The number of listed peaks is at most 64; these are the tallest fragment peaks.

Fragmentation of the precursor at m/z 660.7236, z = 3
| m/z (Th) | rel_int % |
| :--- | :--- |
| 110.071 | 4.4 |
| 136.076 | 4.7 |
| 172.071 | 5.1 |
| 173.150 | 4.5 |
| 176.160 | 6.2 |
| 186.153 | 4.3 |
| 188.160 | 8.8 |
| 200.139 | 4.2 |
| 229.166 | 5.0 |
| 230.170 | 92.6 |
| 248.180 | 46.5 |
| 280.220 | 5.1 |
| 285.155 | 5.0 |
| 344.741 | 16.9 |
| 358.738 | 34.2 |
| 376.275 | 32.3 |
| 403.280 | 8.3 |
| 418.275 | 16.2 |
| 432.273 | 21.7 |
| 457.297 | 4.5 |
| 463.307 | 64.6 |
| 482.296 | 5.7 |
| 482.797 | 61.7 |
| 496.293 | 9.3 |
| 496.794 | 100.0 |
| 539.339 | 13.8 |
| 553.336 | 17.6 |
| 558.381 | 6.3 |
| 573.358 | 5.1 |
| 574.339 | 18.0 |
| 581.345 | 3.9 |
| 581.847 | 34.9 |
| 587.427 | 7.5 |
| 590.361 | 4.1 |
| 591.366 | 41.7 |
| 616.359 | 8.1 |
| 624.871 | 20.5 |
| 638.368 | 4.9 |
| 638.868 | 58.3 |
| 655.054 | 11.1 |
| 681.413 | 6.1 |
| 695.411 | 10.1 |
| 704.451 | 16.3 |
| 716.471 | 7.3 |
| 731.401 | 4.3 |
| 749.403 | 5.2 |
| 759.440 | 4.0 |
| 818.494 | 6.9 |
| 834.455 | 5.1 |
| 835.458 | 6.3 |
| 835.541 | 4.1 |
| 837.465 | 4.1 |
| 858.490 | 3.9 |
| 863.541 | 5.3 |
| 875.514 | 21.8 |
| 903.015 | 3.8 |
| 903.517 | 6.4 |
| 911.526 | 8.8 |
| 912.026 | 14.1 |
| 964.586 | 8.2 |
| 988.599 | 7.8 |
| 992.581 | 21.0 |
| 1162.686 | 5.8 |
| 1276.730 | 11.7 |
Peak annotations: 376.275 is y1, 463.307 is y2, 591.366 is y3, 704.451 is y4, 818.494 is y5, 875.514 is y6, 988.599 is y7, 587.427 is b1, 716.471 is b2, 358.738 is b2^2, 863.541 is b3, 432.273 is b3^2, 992.581 is b4, 496.794 is b4^2, 553.336 is b5^2, 1162.686 is b6, 581.847 is b6^2, 1276.730 is b7, 638.868 is b7^2, 695.411 is b8^2, 759.440 is b9^2, 573.358 is y3-H2O, 574.339 is y3-NH3, 858.490 is y6-NH3, 835.541 is a3, 964.586 is a4, 655.054 is precursor-NH3^3, 172.071 is internal GN, 285.155 is internal IGN, 230.170 is intact tag
Candidate peptides:
- [+229.1629]-K[+229.1629]EFEIGNLQSK[+229.1629] (99%)
Formula: C81[13C]12H153N18[15N]3O25
Calculated monoisotopic mass: 1979.1660 Da
Precursor error: -8.6 ppm
Share of listed intensity explained: 67%
Backbone bonds with an ion: 10 of 10
Neutral mass: 1979.149 Da

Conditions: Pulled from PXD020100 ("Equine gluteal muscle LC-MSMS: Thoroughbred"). The sample was taken from Equus caballus. Sample details: strain: Thoroughbred; material: gluteus medius muscle; mixed groups: 5 RER-susceptible and 5 control horses in one TMT11 multiplex. Protease: trypsin. Instrument of acquisition: Q Exactive HF.